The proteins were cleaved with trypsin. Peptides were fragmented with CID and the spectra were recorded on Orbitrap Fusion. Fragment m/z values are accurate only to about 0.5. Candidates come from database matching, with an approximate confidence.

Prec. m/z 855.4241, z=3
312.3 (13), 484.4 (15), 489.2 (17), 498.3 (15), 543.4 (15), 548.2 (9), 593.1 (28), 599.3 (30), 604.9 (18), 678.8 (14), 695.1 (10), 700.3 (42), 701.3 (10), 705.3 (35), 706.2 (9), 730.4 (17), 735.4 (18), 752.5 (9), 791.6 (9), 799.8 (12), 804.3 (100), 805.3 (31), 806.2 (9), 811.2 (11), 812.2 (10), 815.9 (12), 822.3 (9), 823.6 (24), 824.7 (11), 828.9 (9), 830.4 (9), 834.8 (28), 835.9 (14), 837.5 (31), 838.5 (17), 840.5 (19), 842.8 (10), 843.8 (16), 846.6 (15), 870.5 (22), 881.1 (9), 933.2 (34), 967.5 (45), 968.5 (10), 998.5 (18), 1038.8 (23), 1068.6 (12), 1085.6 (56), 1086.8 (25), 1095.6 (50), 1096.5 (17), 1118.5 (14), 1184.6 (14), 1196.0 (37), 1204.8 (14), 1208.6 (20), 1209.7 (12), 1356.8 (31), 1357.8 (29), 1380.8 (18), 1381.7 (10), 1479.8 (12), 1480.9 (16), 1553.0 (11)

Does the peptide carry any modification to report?
Yes, the peptide carries a TMT 6/10/11-plex tag on the N-terminus and acetylation on K15.

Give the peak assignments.
- 312.3: y2
- 498.3: y3
- 599.3: y4
- 700.3: y5
- 870.5: y6
- 998.5: y7
- 1085.6: y8
- 543.4: y8++
- 1184.6: y9
- 593.1: y9++
- 1356.8: y11
- 678.8: y11++
- 735.4: y12++
- 799.8: y13++
- 881.1: y14++
- 1038.8: y17++
- 489.2: b3
- 705.3: b5
- 804.3: b6
- 967.5: b7
- 1095.6: b8
- 1208.6: b9
- 1380.8: b11
- 1479.8: b12
- 933.2: b15++
- 1196.0: b19++
- 1068.6: y8-NH3
- 701.3: y5 13C
- 706.2: b5 13C
- 805.3: b6 13C
- 968.5: b7 13C
- 1086.8: y8 13C
- 1096.5: b8 13C
- 1209.7: b9 13C
- 1357.8: y11 13C
- 1381.7: b11 13C

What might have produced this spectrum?
#1 (tmt)-SGDSEVYQLGDVSQK(ac)TTWHR - 99%